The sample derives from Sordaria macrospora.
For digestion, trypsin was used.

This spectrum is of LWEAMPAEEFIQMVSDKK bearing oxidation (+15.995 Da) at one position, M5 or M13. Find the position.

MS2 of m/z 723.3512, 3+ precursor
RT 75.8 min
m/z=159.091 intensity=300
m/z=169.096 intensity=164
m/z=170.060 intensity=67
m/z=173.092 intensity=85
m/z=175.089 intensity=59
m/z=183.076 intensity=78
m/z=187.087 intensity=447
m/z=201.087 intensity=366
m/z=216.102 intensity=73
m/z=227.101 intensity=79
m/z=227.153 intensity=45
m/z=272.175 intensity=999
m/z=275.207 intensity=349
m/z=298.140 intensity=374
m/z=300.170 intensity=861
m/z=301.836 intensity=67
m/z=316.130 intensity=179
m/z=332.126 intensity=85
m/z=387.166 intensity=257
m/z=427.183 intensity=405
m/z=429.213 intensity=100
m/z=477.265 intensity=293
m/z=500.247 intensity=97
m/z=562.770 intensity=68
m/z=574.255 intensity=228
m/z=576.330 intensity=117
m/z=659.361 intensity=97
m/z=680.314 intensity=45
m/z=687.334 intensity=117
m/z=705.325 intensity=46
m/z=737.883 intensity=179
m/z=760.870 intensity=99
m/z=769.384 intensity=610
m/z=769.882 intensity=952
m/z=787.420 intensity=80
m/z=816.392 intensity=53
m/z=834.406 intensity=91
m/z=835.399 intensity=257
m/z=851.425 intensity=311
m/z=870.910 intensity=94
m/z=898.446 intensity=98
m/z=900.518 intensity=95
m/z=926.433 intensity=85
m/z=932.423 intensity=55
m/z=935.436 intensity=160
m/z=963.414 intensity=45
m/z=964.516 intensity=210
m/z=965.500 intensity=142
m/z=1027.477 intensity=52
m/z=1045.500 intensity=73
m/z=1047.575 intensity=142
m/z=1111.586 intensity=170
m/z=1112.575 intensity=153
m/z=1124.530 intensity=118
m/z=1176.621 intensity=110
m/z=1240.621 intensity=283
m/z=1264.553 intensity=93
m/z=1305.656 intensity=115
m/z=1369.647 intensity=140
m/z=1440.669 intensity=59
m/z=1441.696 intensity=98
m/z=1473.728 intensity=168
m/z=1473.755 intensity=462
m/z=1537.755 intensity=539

The site is M13, and the peptide is written LWEAMPAEEFIQM[Oxidation]VSDKK. The assignment to M13 agrees with y13++ at 769.384, y7+ at 851.425 and y13+ at 1537.755, while the assignment to M5 does not.

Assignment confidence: 99%
Fragment assignments:
- a2+, 272.175
- y13++ isotope, 769.882
- b2+, 300.170
- y13++, 769.384
- y13+, 1537.755
- y13-CH4SO+, 1473.755
- int(PAEE), 427.183
- int(PAE), 298.140
- int(EA), 201.087
- y2+, 275.207
- y7+, 851.425
- imm W, 159.091
- y4+, 477.265
- y10+, 1240.621
- int(WEA), 387.166
- y8+, 964.516
- int(WE), 316.130
- y9+, 1111.586
- int(PA), 169.096
- y9-CH4SO+, 1047.575
- y11+, 1369.647
- int(PAEEFI), 687.334
- y5+, 576.330
- y10-CH4SO+, 1176.621
- b3+, 429.213
- y13-NH3++, 760.870
- b4+, 500.247
- y8-CH4SO+, 900.518
- y7-NH3+, 834.406
- y16-NH3++, 926.433
- int(EA-CO), 173.092
- int(EAM), 332.126
- int(EA-H2O), 183.076